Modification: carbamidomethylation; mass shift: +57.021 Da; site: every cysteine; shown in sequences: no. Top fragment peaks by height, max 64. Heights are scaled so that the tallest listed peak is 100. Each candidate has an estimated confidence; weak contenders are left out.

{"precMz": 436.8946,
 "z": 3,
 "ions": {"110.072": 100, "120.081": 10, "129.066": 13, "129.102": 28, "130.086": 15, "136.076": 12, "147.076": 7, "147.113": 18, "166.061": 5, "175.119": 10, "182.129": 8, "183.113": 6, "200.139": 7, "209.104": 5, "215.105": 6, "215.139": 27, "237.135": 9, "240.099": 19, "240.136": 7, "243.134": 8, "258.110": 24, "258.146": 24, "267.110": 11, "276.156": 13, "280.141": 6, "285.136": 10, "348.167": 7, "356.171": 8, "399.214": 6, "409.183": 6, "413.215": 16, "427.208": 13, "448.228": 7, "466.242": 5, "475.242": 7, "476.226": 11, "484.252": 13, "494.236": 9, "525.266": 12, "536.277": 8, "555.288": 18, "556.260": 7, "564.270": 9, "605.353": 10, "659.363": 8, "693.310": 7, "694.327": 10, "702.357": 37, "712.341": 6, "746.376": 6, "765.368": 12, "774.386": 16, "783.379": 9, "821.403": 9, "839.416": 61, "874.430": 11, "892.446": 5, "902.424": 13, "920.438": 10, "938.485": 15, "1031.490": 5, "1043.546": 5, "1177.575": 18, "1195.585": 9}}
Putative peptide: IEQVHFAAHEK
Certainty: confident, 99%
Next best: n/a
Elemental formula: C59H89N17O17; Mass error: -0.2 ppm; Intensity explained: 67%; Bonds covered: 10 of 10; Neutral mass: 1307.662 Da; Stretches of unproven order: none
Labelled peaks: 110.072 -> imm(H); 839.416 -> y7; 702.357 -> y6; 129.102 -> y1-H2O; 215.139 -> a2; 258.110 -> internal EQ; 258.146 -> y2-H2O; 240.099 -> internal EQ-H2O; 147.113 -> y1; 1177.575 -> y10-H2O; 555.288 -> y5; 413.215 -> y3; 130.086 -> y1-NH3; 938.485 -> y8; 427.208 -> internal HFAA; 276.156 -> y2; 484.252 -> y4; 525.266 -> y9-NH3++; 267.110 -> internal HE; 120.081 -> imm(F); 285.136 -> internal HF; 237.135 -> internal VH; 821.403 -> y7-H2O; 1195.585 -> y10; 494.236 -> internal EQVH; 243.134 -> b2; 356.171 -> internal HFA; 280.141 -> internal AAH; 409.183 -> internal AAHE; 466.242 -> y4-H2O; 209.104 -> internal AH

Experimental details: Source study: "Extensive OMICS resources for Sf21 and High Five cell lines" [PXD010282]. Organisms in this study: Spodoptera frugiperda and Trichoplusia ni. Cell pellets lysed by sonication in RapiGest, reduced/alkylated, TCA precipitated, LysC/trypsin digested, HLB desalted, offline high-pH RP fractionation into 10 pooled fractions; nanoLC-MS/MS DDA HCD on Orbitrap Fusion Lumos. Sample details: strain: Sf21; material: cells; extract: tryptic peptides, high pH reversed-phase prefractionated; method: MaxQuant Andromeda peak list, HCD FTMS. Digestion was done with trypsin. Processing: isotope clusters collapsed and converted to charge 1; other peaks left as measured.